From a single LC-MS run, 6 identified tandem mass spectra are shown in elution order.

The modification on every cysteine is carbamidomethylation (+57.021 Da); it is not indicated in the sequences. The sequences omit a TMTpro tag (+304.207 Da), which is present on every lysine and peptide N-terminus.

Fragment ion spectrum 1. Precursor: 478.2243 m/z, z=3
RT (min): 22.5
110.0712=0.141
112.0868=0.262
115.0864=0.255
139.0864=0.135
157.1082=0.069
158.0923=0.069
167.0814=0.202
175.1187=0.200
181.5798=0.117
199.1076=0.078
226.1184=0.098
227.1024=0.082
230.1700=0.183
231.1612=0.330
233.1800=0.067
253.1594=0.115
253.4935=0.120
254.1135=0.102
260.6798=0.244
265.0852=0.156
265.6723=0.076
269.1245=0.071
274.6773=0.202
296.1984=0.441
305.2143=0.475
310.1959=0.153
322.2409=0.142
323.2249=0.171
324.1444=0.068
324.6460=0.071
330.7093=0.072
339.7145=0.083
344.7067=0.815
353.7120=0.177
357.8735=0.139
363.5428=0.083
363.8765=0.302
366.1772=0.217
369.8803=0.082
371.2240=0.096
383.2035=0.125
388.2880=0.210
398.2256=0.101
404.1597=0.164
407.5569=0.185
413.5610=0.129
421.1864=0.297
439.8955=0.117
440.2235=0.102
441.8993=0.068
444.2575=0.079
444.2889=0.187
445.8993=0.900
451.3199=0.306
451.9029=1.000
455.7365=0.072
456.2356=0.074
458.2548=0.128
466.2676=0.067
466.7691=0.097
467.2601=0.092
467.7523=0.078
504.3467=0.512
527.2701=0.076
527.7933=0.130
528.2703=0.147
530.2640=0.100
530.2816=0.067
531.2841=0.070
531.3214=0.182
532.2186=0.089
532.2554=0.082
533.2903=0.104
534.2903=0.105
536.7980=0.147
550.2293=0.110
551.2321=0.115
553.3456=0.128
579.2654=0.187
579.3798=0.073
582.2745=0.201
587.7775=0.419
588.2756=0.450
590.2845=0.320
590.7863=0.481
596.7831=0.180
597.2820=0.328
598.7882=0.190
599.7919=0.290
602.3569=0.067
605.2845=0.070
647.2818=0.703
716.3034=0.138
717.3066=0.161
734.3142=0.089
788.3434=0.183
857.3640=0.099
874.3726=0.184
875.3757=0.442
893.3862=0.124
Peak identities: {"344.7067": "b4-H3PO4(2+)", "647.2818": "y5", "305.2143": "intact tag", "231.1612": "b1(2+)", "421.1864": "y3", "112.0868": "immonium R-NH3", "274.6773": "b2(2+)", "874.3726": "y8-H3PO4", "531.3214": "b2-NH3", "404.1597": "y3-NH3", "265.0852": "y2", "310.1959": "b3(2+)", "716.3034": "y6-H3PO4", "550.2293": "y4", "532.2186": "y4-H2O", "265.6723": "b2-H2O(2+)", "324.1444": "y5(2+)", "602.3569": "b3-NH3"}
Rank 1: RSAS(ph)PERMD, 0.99

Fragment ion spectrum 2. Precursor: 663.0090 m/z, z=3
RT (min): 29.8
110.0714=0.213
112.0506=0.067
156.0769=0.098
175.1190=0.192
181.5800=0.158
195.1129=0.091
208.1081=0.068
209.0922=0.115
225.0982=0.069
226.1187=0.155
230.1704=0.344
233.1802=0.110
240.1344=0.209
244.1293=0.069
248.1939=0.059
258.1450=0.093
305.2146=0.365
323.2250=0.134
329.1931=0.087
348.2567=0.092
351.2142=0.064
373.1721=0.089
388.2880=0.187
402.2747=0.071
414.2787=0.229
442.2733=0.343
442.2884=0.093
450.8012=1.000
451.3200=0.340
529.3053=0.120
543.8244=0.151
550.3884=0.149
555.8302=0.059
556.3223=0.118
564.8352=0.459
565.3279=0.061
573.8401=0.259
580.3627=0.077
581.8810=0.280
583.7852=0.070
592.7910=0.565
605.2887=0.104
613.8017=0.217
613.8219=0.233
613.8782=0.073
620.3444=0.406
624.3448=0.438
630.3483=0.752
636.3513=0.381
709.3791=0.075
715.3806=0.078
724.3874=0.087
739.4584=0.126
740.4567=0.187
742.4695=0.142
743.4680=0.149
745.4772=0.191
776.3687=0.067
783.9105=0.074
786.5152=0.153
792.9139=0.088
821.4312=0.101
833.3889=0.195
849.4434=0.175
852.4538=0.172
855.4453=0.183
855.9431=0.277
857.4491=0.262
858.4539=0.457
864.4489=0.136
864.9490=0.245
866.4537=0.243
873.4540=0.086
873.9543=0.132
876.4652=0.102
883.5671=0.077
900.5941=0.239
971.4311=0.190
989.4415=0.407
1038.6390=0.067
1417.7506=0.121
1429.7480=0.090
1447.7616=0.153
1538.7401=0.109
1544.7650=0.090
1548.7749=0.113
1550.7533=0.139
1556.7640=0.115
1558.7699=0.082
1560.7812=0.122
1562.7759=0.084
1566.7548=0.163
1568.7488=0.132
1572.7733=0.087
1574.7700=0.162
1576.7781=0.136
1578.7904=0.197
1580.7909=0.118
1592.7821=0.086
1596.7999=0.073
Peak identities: {"450.8012": "y5(2+)", "630.3483": "precursor-H3PO4(3+)", "989.4415": "b7-H3PO4", "305.2146": "intact tag", "442.2733": "b1", "451.3200": "y1", "900.5941": "y5", "414.2787": "a1", "110.0714": "immonium H", "833.3889": "b5", "786.5152": "y4-NH3", "1447.7616": "y11-H3PO4", "550.3884": "y2", "529.3053": "b2", "442.2884": "y5-NH3(2+)", "724.3874": "y11-H3PO4(2+)", "883.5671": "y5-NH3", "402.2747": "y4(2+)", "776.3687": "b4", "351.2142": "int. PPR"}
Rank 1: HSCSGSS(ph)PPRVK, 0.85; HSCSGS(ph)SPPRVK, 0.10

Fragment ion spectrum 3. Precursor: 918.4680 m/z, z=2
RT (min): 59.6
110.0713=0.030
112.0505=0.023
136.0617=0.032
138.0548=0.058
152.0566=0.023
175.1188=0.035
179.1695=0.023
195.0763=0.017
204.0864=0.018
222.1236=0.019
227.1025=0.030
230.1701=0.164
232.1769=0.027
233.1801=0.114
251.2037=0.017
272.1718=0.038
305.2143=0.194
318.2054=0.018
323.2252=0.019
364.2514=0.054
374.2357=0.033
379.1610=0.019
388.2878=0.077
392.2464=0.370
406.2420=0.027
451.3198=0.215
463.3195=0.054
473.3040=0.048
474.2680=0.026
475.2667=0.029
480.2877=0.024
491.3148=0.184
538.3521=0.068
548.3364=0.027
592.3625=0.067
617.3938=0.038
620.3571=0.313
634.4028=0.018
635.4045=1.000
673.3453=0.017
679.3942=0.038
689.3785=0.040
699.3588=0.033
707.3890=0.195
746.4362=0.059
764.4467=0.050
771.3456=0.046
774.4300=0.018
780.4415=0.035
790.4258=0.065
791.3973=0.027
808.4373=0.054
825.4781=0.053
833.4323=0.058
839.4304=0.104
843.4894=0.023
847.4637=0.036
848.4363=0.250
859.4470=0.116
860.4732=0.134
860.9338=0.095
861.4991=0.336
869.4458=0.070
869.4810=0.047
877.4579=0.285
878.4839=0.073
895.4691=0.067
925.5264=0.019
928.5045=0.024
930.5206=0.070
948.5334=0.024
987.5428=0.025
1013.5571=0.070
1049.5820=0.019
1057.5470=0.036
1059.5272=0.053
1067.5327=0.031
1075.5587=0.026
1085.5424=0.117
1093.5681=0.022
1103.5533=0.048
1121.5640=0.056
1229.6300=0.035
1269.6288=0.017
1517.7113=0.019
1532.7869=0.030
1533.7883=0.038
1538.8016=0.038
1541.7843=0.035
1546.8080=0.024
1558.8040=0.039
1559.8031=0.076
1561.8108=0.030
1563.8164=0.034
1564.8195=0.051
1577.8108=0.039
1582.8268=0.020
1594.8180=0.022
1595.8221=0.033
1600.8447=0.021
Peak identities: {"635.4045": "y3", "392.2464": "b1", "861.4991": "y5", "620.3571": "b3", "877.4579": "b6-H3PO4", "451.3198": "y1", "707.3890": "b4", "305.2143": "intact tag", "491.3148": "b2", "930.5206": "y6-H3PO4", "538.3521": "y2", "592.3625": "a3", "790.4258": "b5-H2O", "746.4362": "y4-H2O", "808.4373": "b5", "463.3195": "a2", "364.2514": "a1", "764.4467": "y4", "1103.5533": "b8-H3PO4", "473.3040": "b2-H2O", "869.4810": "precursor-H3PO4(2+)", "689.3785": "b4-H2O", "617.3938": "y3-H2O", "679.3942": "a4", "780.4415": "a5", "227.1025": "int. PE", "843.4894": "y5-H2O"}
Rank 1: SVESTS(ph)PEPSK, 0.95

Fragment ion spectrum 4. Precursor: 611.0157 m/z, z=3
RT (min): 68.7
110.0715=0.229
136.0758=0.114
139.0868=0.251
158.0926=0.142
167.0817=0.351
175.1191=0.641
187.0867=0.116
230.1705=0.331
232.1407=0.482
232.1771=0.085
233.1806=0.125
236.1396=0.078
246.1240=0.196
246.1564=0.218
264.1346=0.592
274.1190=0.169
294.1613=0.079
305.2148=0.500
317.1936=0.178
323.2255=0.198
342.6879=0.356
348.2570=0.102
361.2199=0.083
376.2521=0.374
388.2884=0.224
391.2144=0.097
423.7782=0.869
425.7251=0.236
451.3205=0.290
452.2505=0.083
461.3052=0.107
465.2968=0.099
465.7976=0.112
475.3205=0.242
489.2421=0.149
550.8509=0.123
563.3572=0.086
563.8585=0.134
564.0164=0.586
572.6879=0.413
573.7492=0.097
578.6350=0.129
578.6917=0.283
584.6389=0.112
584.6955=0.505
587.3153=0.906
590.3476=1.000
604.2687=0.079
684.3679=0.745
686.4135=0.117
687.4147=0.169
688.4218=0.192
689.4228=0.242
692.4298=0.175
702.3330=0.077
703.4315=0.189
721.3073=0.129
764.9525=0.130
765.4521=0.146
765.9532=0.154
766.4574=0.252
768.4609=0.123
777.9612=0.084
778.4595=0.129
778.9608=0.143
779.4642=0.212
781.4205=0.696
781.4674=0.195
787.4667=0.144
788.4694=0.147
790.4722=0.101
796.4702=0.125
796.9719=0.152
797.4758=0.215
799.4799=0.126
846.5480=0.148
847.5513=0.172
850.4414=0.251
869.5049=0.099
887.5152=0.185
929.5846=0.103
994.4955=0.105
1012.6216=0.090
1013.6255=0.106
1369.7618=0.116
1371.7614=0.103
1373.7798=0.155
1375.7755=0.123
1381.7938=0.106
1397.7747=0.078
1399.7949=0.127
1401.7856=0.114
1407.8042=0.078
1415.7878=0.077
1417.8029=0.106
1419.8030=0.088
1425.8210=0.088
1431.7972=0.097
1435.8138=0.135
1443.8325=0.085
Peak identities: {"590.3476": "b3", "423.7782": "y5(2+)", "175.1191": "y1", "305.2148": "intact tag", "376.2521": "b1", "475.3205": "b2", "246.1564": "y2", "703.4315": "b4", "887.5152": "b6-H3PO4", "317.1936": "y3", "846.5480": "y5", "158.0926": "y1-NH3", "465.7976": "y6-H3PO4(2+)+i", "929.5846": "y6-H3PO4", "348.2570": "a1", "465.2968": "y6-H3PO4(2+)"}
Rank 1: AVDITT(ph)PKAAR, 0.98

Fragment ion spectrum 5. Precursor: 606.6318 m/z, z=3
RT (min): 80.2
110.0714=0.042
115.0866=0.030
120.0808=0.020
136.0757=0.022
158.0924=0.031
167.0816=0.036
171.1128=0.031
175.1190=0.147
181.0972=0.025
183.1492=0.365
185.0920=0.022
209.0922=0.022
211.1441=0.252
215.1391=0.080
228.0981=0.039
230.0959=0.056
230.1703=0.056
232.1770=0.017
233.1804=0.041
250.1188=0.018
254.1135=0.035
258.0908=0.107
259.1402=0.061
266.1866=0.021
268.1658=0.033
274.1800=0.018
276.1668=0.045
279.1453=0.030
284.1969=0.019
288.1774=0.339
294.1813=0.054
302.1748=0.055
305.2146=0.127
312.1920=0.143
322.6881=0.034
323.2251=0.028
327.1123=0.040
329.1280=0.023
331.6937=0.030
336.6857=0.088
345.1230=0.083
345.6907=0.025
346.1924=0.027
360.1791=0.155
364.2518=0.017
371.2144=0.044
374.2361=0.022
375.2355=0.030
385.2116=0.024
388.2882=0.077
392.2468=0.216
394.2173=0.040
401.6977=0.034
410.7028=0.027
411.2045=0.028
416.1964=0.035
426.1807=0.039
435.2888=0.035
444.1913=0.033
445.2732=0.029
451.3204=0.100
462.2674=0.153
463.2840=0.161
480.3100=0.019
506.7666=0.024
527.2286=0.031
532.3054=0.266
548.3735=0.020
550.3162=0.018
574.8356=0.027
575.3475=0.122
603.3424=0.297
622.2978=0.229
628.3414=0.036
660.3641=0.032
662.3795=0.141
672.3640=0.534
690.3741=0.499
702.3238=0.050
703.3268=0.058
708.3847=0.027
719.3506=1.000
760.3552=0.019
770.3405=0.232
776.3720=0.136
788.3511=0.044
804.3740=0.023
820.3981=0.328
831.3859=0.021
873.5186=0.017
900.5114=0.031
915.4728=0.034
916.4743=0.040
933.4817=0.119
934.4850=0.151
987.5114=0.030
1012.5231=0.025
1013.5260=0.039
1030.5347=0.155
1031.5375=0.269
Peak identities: {"719.3506": "y6", "690.3741": "b5-H3PO4", "183.1492": "int. PL-CO", "820.3981": "y7", "603.3424": "b4-H3PO4", "532.3054": "b3-H3PO4", "211.1441": "int. PL", "770.3405": "b5-H2O", "622.2978": "y5", "392.2468": "b1", "463.2840": "b2", "1030.5347": "y9", "360.1791": "y6(2+)", "462.2674": "y4", "175.1190": "y1", "312.1920": "int. PLT", "305.2146": "intact tag", "933.4817": "y8", "258.0908": "int. PC", "345.1230": "int. PCS", "215.1391": "int. LT", "259.1402": "y2-NH3", "230.0959": "int. PC-CO", "294.1813": "int. PLT-H2O", "702.3238": "y6-NH3", "276.1668": "y2", "788.3511": "b5", "327.1123": "int. PCS-H2O", "167.0816": "int. SP-H2O", "435.2888": "a2", "401.6977": "y7-H2O(2+)", "915.4728": "y8-H2O", "444.1913": "int. PCSV", "900.5114": "b7-H3PO4", "158.0924": "y1-NH3", "375.2355": "y3", "445.2732": "b2-H2O", "411.2045": "y7(2+)+i", "410.7028": "y7(2+)", "1012.5231": "y9-H2O", "506.7666": "y9-H2O(2+)", "185.0920": "int. SP", "760.3552": "a5", "364.2518": "a1"}
Rank 1: SAS(ph)ASPLTPCSVTR, 0.85; SASAS(ph)PLTPCSVTR, 0.10

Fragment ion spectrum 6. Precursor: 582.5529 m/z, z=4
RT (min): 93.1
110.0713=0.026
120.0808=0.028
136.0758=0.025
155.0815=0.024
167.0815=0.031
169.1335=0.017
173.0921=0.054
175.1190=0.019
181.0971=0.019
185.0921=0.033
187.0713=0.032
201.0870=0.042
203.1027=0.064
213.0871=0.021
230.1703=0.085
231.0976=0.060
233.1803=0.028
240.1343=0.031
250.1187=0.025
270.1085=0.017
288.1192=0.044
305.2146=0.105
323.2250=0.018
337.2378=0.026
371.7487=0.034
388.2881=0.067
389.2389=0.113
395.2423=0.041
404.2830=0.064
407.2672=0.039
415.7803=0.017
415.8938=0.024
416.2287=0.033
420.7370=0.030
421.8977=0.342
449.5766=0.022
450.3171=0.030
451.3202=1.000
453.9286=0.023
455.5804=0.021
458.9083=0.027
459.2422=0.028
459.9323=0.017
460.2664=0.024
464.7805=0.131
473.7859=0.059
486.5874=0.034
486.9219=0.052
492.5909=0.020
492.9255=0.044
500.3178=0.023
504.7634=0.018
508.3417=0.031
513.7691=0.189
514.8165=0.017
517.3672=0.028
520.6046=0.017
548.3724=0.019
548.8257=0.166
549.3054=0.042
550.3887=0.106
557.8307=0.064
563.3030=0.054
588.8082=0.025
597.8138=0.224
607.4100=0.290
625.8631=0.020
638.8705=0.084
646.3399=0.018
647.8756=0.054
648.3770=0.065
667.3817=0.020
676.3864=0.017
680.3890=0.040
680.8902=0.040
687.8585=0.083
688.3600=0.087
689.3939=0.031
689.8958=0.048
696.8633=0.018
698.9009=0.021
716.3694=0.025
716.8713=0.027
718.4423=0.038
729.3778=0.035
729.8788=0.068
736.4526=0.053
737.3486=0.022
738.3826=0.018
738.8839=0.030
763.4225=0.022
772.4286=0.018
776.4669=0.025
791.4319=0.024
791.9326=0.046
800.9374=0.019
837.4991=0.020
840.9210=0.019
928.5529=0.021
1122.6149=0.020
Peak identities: {"451.3202": "y1", "607.4100": "y3", "597.8138": "b8-H3PO4(2+)", "513.7691": "b6(2+)", "464.7805": "b6-H3PO4(2+)", "550.3887": "y2", "305.2146": "intact tag", "203.1027": "int. TT", "404.2830": "b1", "231.0976": "int. TE", "563.3030": "b7(2+)", "736.4526": "y4", "288.1192": "int. TEG", "407.2672": "b5-H3PO4(2+)", "718.4423": "y4-H2O", "371.7487": "b4-H3PO4(2+)", "185.0921": "int. TT-H2O", "187.0713": "int. AD", "420.7370": "b4(2+)", "517.3672": "b2", "337.2378": "b3(2+)", "928.5529": "b6-H3PO4", "213.0871": "int. TE-H2O", "837.4991": "y5", "646.3399": "b9-H3PO4(2+)", "504.7634": "b6-H2O(2+)", "696.8633": "b10-H3PO4(2+)", "270.1085": "int. TEG-H2O"}
Rank 1: VIRS(ph)ADVS(ph)PTTEGVK, 0.98

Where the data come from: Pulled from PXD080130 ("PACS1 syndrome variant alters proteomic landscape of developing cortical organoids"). In terms of species, the sample is from Homo sapiens. Experimental condition: material: cortical organoids. For digestion, trypsin was used. Which instrument and fragmentation? Orbitrap Fusion Lumos and HCD.